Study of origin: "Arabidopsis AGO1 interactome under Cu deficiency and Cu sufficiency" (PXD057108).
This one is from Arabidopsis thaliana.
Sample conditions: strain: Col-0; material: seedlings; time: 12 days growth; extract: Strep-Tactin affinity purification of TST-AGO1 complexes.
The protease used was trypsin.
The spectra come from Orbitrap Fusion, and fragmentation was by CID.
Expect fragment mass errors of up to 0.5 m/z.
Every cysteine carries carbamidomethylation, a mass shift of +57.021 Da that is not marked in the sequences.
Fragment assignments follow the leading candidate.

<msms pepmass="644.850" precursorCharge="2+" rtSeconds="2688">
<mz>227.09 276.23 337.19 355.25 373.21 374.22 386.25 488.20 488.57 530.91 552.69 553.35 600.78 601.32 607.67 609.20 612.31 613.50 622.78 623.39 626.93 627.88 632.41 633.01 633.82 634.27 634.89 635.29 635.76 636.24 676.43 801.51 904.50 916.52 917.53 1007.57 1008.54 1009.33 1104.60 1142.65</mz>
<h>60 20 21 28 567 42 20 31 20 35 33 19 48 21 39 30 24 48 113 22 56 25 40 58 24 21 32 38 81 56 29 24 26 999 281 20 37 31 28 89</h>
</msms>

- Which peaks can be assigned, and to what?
  276.23: y2; 355.25: y3-H2O; 373.21: y3; 374.22: y3 isotope; 601.32: y5; 635.76: parent-H2O^2+; 801.51: b7; 904.50: y7; 916.52: b8; 917.53: b8 isotope; 1104.60: y9; 1142.65: b10

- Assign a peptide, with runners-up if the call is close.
  ALEAFRLDPEK
Posterior probability: 99%